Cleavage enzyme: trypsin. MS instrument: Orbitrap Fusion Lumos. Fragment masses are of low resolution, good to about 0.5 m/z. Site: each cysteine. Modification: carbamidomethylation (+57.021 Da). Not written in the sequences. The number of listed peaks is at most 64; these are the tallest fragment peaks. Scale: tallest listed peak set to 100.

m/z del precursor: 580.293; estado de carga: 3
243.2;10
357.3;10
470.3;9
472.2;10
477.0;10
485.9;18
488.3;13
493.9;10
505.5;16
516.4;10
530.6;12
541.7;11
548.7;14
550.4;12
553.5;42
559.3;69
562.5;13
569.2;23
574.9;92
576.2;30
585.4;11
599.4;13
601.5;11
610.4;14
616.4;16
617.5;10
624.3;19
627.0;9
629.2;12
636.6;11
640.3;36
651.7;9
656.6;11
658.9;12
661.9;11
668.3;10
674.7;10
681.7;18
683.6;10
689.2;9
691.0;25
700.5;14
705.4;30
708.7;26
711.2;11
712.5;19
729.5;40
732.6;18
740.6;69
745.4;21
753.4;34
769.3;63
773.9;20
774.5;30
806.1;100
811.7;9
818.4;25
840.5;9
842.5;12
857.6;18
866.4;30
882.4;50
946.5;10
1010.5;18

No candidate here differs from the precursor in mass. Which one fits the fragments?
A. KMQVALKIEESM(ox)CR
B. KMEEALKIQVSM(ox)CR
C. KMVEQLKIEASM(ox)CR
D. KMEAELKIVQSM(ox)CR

Choice C, KMVEQLKIEASM(ox)CR.

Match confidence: very high, 99%
Marked peaks:
mz,ion
477.0,b8-H2O²⁺
485.9,b8²⁺
488.3,b4
550.4,b9²⁺
553.5,y9-H2O²⁺
562.5,y9²⁺
569.2,y4
616.4,b5
640.3,y5
691.0,y11²⁺
729.5,b6
740.6,y12²⁺
769.3,y6
806.1,y13²⁺
857.6,b7
882.4,y7
1010.5,y8